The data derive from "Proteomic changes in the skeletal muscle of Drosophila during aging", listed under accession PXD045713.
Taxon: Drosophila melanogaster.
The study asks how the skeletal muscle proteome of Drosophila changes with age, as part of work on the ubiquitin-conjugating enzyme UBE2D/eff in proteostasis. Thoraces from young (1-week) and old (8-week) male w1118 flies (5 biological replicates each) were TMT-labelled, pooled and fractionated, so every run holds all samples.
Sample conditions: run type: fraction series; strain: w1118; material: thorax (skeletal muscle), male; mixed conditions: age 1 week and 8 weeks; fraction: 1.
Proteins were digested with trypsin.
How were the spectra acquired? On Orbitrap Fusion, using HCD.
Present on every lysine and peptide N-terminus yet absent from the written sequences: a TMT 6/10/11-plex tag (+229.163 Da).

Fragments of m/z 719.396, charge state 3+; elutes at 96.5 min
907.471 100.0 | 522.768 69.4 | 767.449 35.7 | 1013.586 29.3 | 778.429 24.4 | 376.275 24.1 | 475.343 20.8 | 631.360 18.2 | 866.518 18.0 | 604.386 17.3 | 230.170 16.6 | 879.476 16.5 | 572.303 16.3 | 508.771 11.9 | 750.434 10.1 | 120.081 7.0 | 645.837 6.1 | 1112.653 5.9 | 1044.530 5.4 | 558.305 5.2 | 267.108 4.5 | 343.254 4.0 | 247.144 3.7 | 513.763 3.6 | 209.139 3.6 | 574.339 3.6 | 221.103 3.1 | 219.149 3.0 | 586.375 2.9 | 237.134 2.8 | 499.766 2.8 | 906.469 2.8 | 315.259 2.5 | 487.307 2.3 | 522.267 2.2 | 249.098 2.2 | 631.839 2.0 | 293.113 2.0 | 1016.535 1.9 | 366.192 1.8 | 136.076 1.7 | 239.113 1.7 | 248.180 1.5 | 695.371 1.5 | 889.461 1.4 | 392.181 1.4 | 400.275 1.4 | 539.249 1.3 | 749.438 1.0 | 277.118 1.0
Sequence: IGSSGFEHVFVYEVK [0.99]
Modified residues: only the fixed ones
Bond coverage: 14 of 14
Source protein: Endoribonuclease Arlr (Arlr, Q9VZ49)
Position in protein: 466-480
Organism: Drosophila melanogaster
Measured neutral mass: 2155.166 Da
Residues the ladder does not order: none
Annotation: [(907.471, "b7+"), (522.768, "b8++"), (767.449, "y4+"), (1013.586, "y6+"), (778.429, "b6+"), (376.275, "y1+"), (475.343, "y2+"), (631.360, "b5+"), (866.518, "y5+"), (604.386, "y3+"), (230.170, "tag ion"), (879.476, "a7+"), (572.303, "b9++"), (750.434, "a6+"), (120.081, "immonium F"), (645.837, "b10++"), (1112.653, "y7+"), (1044.530, "b8+"), (267.108, "int(EH)"), (343.254, "b1+"), (247.144, "int(VF)"), (513.763, "b8-H2O++"), (209.139, "int(HV-CO)"), (574.339, "b4+"), (219.149, "int(VF-CO)"), (586.375, "y3-H2O+"), (237.134, "int(HV)"), (315.259, "a1+"), (487.307, "b3+"), (249.098, "int(EH-H2O)"), (293.113, "int(YE)"), (1016.535, "a8+"), (136.076, "immonium Y"), (239.113, "int(EH-CO)"), (695.371, "b11++"), (889.461, "b7-H2O+"), (392.181, "int(VYE)"), (400.275, "b2+"), (539.249, "int(FVYE)"), (749.438, "y4-H2O+"), (277.118, "int(FE)")]